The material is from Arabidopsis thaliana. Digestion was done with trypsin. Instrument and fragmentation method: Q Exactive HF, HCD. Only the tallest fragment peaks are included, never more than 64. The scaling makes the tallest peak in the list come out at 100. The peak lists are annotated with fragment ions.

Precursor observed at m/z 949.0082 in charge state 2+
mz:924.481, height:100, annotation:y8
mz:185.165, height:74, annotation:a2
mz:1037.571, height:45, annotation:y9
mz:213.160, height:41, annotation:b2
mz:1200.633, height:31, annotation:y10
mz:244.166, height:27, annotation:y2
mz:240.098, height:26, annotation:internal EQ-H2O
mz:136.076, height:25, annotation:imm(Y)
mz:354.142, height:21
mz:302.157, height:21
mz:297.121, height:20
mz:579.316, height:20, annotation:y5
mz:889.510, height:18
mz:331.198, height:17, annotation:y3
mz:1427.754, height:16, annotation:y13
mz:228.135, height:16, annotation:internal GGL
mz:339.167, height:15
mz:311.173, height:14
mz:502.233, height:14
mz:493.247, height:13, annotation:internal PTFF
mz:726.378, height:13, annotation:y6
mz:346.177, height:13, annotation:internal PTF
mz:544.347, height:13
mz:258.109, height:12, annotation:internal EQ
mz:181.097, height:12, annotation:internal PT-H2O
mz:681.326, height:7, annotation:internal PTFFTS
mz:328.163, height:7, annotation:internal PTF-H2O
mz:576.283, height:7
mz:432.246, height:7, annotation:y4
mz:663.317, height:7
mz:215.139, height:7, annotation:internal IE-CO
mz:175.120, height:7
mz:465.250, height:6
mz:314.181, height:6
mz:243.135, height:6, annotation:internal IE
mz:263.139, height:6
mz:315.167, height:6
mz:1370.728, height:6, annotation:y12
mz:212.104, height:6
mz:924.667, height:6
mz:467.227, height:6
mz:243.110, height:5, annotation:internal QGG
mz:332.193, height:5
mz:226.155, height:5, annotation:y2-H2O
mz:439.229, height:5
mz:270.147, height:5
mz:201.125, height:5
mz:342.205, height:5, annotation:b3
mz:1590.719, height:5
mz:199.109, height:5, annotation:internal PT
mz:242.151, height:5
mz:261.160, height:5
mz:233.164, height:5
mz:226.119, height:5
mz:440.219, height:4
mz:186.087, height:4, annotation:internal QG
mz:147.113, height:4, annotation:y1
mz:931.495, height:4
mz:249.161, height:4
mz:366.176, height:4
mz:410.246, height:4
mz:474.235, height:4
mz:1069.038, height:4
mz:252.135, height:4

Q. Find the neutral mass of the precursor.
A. From (m/z − 1.00728) × 2 we get 1896.002 Da.

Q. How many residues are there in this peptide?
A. It contains 17 residues.

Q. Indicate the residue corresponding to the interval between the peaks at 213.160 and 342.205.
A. Gap 129.045: glutamate (E), residue mass 129.043.

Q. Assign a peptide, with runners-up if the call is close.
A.
1. VIEQGGLYLPTFFTSPK	high, 99%

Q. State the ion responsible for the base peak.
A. m/z 924.481 is assigned as y8, that is, the last 8 residues (PTFFTSPK), charge 1+.